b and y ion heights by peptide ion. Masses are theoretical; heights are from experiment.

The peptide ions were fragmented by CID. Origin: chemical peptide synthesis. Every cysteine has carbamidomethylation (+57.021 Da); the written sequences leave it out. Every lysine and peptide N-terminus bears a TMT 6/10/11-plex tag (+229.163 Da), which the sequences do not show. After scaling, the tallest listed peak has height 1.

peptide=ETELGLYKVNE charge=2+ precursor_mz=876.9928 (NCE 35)
359.213:0.17 <b_1>
460.260:0.09 <b_2>
589.303:0.40 <b_3>
647.366:0.30 <y_9²⁺>
696.911:0.83 <b_8²⁺>
697.890:0.23 <y_10²⁺>
702.387:0.26 <b_4>
718.430:0.21 <y_4>
746.445:0.70 <b_9²⁺>
759.409:0.34 <b_5>
803.466:1.00 <b_10²⁺>
881.493:0.11 <y_5>
994.577:0.13 <y_6>
1035.556:0.19 <b_7>
1051.599:0.42 <y_7>
1164.683:0.28 <y_8>
1293.725:0.11 <y_9>
1392.814:0.02 <b_8>
1394.773:0.23 <y_10>

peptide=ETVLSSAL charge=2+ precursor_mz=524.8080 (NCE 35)
203.139:0.17 <y_2>
290.171:0.17 <y_3>
359.213:0.17 <b_1>
377.203:0.50 <y_4>
490.287:0.33 <y_5>
559.329:0.50 <b_3>
672.413:1.00 <b_4>
759.445:0.67 <b_5>
846.477:0.67 <b_6>
917.514:0.50 <b_7>

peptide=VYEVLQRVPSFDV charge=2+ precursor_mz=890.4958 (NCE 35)
329.239:0.06 <b_1>
492.302:0.09 <b_2>
530.793:0.01 <y_9²⁺>
559.332:0.12 <b_7²⁺>
564.266:0.09 <y_5>
608.866:0.08 <b_8²⁺>
621.345:0.12 <b_3>
644.848:0.03 <y_11²⁺>
657.393:0.04 <b_9²⁺>
663.335:0.08 <y_6>
700.909:0.08 <b_10²⁺>
720.413:0.12 <b_4>
726.380:0.03 <y_12²⁺>
774.443:0.15 <b_11²⁺>
819.436:0.11 <y_7>
831.956:1.00 <b_12²⁺>
833.497:0.17 <b_5>
947.495:0.06 <y_8>
961.556:0.07 <b_6>
1060.579:0.08 <y_9>
1117.657:0.08 <b_7>
1159.647:0.08 <y_10>
1216.725:0.17 <b_8>
1288.690:0.08 <y_11>
1400.810:0.01 <b_10>
1451.753:0.11 <y_12>

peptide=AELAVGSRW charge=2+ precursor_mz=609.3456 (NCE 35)
301.207:0.16 <b_1>
430.250:0.47 <b_2>
505.252:0.16 <y_4>
507.301:1.00 <b_8²⁺>
543.334:0.37 <b_3>
614.371:0.42 <b_4>
675.357:0.21 <y_6>
713.440:0.58 <b_5>
770.461:0.21 <b_6>
788.441:0.47 <y_7>
857.493:0.16 <b_7>
917.484:0.26 <y_8>

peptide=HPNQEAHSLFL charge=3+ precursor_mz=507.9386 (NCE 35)
279.170:0.25 <y_2>
289.666:0.08 <b_3²⁺>
344.195:0.01 <y_6²⁺>
353.695:0.05 <b_4²⁺>
367.229:0.45 <b_1>
392.254:0.02 <y_3>
418.217:0.10 <b_5²⁺>
453.735:0.12 <b_6²⁺>
464.282:1.00 <b_2>
472.745:0.05 <y_8²⁺>
479.286:0.13 <y_4>
522.265:0.10 <b_7²⁺>
529.767:0.02 <y_9²⁺>
565.781:0.31 <b_8²⁺>
578.325:0.66 <b_3>
616.345:0.04 <y_5>
622.323:0.65 <b_9²⁺>
687.382:0.14 <y_6>
695.857:1.00 <b_10²⁺>
706.383:0.01 <b_4>
816.425:0.02 <y_7>
835.426:0.02 <b_5>
906.463:0.03 <b_6>
944.484:0.02 <y_8>

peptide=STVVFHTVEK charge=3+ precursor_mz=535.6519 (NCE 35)
353.221:0.03 <y_4²⁺>
376.276:0.24 <y_1>
418.250:0.05 <b_2>
421.750:0.27 <y_5²⁺>
450.761:0.72 <b_6²⁺>
495.285:0.05 <y_6²⁺>
501.285:1.00 <b_7²⁺>
505.318:0.77 <y_2>
517.318:0.16 <b_3>
550.819:0.13 <b_8²⁺>
594.353:0.08 <y_8²⁺>
604.387:0.50 <y_3>
615.340:0.27 <b_9²⁺>
616.387:0.27 <b_4>
644.877:0.03 <y_9²⁺>
705.434:0.66 <y_4>
763.455:0.48 <b_5>
842.493:0.04 <y_5>
900.514:0.03 <b_6>
989.562:0.01 <y_6>

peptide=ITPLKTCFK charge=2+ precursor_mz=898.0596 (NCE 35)
343.254:0.32 <b_1>
376.276:0.25 <y_1>
444.302:0.29 <b_2>
506.352:0.03 <b_5²⁺>
523.344:0.12 <y_2>
541.355:0.01 <b_3>
556.876:0.02 <b_6²⁺>
571.344:0.08 <y_5²⁺>
627.886:0.04 <y_6²⁺>
636.891:0.03 <b_7²⁺>
654.439:0.08 <b_4>
676.412:0.85 <y_7²⁺>
683.375:0.15 <y_3>
710.425:0.05 <b_8²⁺>
726.936:0.72 <y_8²⁺>
784.422:0.51 <y_4>
1011.697:0.26 <b_5>
1112.744:0.12 <b_6>
1141.680:0.14 <y_5>
1254.764:0.05 <y_6>
1272.775:0.01 <b_7>
1351.817:1.00 <y_7>
1419.843:0.16 <b_8>
1452.865:0.78 <y_8>

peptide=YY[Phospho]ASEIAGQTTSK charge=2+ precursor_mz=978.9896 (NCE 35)
376.276:0.14 <y_1>
393.234:0.10 <b_1>
463.308:0.13 <y_2>
564.355:0.14 <y_3>
636.263:0.09 <b_2>
665.403:0.20 <y_4>
707.300:0.08 <b_3>
793.462:0.07 <y_5>
794.332:0.08 <b_4>
850.483:0.35 <y_6>
921.520:1.00 <y_7>
923.375:0.42 <b_5>
1034.604:0.16 <y_8>
1036.459:0.36 <b_6>
1107.496:0.21 <b_7>
1163.647:0.04 <y_9>
1164.518:0.12 <b_8>
1250.679:0.05 <y_10>
1292.576:0.06 <b_9>
1321.716:0.04 <y_11>
1564.746:0.05 <y_12>

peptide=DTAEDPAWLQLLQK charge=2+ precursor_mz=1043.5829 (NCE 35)
345.197:0.06 <b_1>
376.276:0.11 <y_1>
446.245:0.04 <b_2>
504.334:0.06 <y_2>
517.282:0.04 <b_3>
617.418:0.06 <y_3>
646.325:0.12 <b_4>
663.411:0.01 <y_9²⁺>
720.924:0.01 <y_10²⁺>
730.502:0.06 <y_4>
761.352:1.00 <b_5>
820.964:0.01 <y_12²⁺>
858.561:0.10 <y_5>
871.488:0.02 <y_13²⁺>
929.441:0.08 <b_7>
971.645:0.16 <y_6>
1115.521:0.09 <b_8>
1157.724:0.09 <y_7>
1228.761:0.06 <y_8>
1325.814:0.89 <y_9>
1356.663:0.04 <b_10>
1440.841:0.08 <y_10>
1469.747:0.04 <b_11>
1569.884:0.03 <y_11>
1582.831:0.06 <b_12>
1640.921:0.02 <y_12>
1710.890:0.04 <b_13>
1741.969:0.05 <y_13>